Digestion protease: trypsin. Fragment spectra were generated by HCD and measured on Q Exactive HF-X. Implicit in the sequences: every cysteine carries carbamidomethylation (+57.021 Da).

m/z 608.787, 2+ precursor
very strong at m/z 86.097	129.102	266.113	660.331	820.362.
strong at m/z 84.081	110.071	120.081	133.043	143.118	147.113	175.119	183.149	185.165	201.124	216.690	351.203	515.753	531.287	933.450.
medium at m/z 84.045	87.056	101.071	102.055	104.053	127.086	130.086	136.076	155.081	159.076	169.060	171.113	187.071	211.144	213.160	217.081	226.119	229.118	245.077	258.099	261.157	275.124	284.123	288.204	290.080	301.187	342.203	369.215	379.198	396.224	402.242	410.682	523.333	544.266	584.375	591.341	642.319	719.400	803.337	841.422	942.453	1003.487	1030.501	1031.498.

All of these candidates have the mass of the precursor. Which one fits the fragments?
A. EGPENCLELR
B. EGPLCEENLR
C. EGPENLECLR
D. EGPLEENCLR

B

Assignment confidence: 0.99
Annotated peaks:
ion	m/z
immonium E-H2O	84.05
immonium L/I	86.10
immonium N	87.06
a1	102.06
int(GP-CO)	127.09
immonium C(cam)	133.04
int(GP)	155.08
a2	159.08
b2-H2O	169.06
y1	175.12
int(PL-CO)	183.15
b2	187.07
int(PL)	211.14
b3-H2O	266.11
b3	284.12
y2	288.20
int(CE)	290.08
b4-H2O	379.20
y3	402.24
y6^2+	410.68
y8^2+	515.75
y4	531.29
y9^2+	544.27
y5-H2O	642.32
y5	660.33
y6-NH3	803.34
y6	820.36
y7	933.45
y8	1030.50
y8 isotope	1031.50